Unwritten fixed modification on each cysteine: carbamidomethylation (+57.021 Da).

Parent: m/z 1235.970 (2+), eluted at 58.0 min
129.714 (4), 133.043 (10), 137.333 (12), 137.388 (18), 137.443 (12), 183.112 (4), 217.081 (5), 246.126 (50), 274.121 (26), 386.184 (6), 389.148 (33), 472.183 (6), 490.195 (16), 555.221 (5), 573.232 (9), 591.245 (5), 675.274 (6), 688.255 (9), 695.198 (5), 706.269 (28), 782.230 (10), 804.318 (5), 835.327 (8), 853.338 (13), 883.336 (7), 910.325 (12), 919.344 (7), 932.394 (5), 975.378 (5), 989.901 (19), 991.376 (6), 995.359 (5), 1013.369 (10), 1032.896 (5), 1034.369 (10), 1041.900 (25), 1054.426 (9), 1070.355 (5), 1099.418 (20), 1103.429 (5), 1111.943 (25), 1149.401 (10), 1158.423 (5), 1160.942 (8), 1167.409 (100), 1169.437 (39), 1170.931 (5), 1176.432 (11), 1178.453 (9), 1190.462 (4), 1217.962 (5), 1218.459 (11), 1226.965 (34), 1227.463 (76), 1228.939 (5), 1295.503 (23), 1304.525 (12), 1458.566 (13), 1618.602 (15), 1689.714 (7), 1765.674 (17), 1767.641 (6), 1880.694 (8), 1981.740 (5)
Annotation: {"695.198": "y6", "782.230": "y7 +S", "910.325": "y8 +K", "1070.355": "y9 +C", "1167.409": "y10 +P", "1295.503": "y11 +K", "1458.566": "y12 +Y", "1618.602": "y13 +C", "1765.674": "y14 +F", "883.336": "y14(2+)", "1880.694": "y15 +D", "1981.740": "y16 +T", "991.376": "y16(2+)", "1041.900": "y17(2+) +T", "1099.418": "y18(2+) +D", "274.121": "b2 +CL", "389.148": "b3 +D", "490.195": "b4 +T", "591.245": "b5 +T", "706.269": "b6 +D", "853.338": "b7 +F", "1013.369": "b8 +C", "1176.432": "b9 +Y", "1304.525": "b10 +K", "1689.714": "b13 +PCK", "932.394": "b15(2+) +SS", "989.901": "b16(2+) +D", "1054.426": "b17(2+) +E", "1111.943": "b18(2+) +D", "1149.401": "y10-H2O", "1032.896": "y17-H2O(2+)", "472.183": "b4-H2O", "573.232": "b5-H2O", "688.255": "b6-H2O", "835.327": "b7-H2O", "995.359": "b8-H2O", "1158.423": "b9-H2O", "1103.429": "b18-NH3(2+)", "1160.942": "b19-NH3(2+)", "133.043": "a1", "246.126": "a2", "1226.965": "prec-H2O(2+)", "1227.463": "prec-NH3(2+)", "217.081": "int. DT", "386.184": "int. KPC", "675.274": "int. PCKSSD"}
Candidate peptides:
  CLDTTDFCYKPCKSSDEDDD (confidence 99%)
Elemental formula: C99H147N25O43S3
Calculated monoisotopic mass: 2469.9247 Da
Backbone bonds with an ion: 17 of 19
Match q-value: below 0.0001

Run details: Sample details: material: tempeh; extract: SDS lysate, S-Trap tryptic peptides. The proteins were cleaved with trypsin. The spectra come from Orbitrap Exploris 480, and fragmentation was by HCD.